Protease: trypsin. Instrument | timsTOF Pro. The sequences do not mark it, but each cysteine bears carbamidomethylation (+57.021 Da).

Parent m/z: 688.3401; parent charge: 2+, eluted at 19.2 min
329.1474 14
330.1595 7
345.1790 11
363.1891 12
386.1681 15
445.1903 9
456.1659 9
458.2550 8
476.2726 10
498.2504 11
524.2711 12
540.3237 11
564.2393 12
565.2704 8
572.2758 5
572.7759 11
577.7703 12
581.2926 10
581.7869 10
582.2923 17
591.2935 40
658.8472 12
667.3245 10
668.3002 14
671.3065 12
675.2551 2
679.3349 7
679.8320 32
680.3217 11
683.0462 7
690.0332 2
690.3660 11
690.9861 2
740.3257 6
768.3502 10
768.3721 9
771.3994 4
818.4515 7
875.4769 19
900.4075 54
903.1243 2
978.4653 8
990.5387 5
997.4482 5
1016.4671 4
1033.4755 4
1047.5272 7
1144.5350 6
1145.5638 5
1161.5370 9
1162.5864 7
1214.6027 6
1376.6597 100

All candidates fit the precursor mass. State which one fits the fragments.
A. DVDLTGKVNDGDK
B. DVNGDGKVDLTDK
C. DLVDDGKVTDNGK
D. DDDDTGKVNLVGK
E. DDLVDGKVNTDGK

Choice B, DVNGDGKVDLTDK. Count the b and y ions that match: 1 for A, 12 for B, 1 for C, 0 for D and 1 for E.

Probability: 99%
Peak annotations:
* 329.1474 = b3
* 345.1790 = y3-H2O
* 363.1891 = y3
* 386.1681 = b4
* 445.1903 = int. DLTD
* 458.2550 = y4-H2O
* 476.2726 = y4
* 498.2504 = b10-H2O^2
* 524.2711 = y10^2
* 572.2758 = y11-H2O^2
* 572.7759 = y11-NH3^2
* 581.2926 = y11^2
* 591.2935 = y5
* 668.3002 = b7-H2O
* 679.3349 = prec-H2O^2
* 679.8320 = prec-NH3^2
* 690.3660 = y6
* 768.3502 = b8-NH3
* 818.4515 = y7
* 875.4769 = y8
* 900.4075 = b9
* 1047.5272 = y10
* 1144.5350 = y11-NH3